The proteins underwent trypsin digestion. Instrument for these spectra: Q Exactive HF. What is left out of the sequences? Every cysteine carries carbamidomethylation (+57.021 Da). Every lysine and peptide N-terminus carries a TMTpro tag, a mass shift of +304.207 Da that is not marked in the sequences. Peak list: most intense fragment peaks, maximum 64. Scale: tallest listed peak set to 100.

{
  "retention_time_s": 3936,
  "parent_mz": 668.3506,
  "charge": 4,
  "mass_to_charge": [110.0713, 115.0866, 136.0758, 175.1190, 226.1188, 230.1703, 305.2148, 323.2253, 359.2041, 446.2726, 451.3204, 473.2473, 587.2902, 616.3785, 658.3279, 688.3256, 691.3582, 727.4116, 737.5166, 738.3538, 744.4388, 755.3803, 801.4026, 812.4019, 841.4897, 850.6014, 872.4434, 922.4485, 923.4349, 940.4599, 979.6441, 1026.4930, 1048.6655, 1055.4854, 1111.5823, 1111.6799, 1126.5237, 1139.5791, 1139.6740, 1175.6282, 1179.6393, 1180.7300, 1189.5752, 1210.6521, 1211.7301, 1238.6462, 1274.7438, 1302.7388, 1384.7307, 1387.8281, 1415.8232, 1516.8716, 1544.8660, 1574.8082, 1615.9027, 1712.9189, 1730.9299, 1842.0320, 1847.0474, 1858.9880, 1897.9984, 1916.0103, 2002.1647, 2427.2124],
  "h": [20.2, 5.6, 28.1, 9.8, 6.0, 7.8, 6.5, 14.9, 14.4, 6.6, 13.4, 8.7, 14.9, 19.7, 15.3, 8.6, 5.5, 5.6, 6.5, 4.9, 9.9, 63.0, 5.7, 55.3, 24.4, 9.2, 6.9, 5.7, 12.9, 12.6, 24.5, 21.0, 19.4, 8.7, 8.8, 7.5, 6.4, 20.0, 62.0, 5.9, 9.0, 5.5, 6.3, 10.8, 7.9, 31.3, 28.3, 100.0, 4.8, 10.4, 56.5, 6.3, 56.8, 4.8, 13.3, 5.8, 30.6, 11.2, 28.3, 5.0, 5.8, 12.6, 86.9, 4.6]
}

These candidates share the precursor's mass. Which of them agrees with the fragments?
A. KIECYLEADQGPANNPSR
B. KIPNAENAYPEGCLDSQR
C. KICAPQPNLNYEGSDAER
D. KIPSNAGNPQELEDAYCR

The peptide is KIECYLEADQGPANNPSR (A). Compare the matched b and y ions: 21 for A, 3 for B, 3 for C and 4 for D.

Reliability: 0.99
Annotated peaks:
175.1190 → y1
359.2041 → y3
473.2473 → y4
587.2902 → y5
658.3279 → y6
755.3803 → y7
812.4019 → y8
940.4599 → y9
1055.4854 → y10
1126.5237 → y11
737.5166 → b1
850.6014 → b2
979.6441 → b3
1139.6740 → b4
1302.7388 → b5
1415.8232 → b6
1544.8660 → b7
1615.9027 → b8
1730.9299 → b9
1858.9880 → b10
1916.0103 → b11
738.3538 → y7-NH3
922.4485 → y9-H2O
923.4349 → y9-NH3
1712.9189 → b9-H2O
1897.9984 → b11-H2O
1111.6799 → a4
1274.7438 → a5
1387.8281 → a6
1516.8716 → a7
226.1188 → int(GPA)
136.0758 → immonium Y
305.2148 → intact tag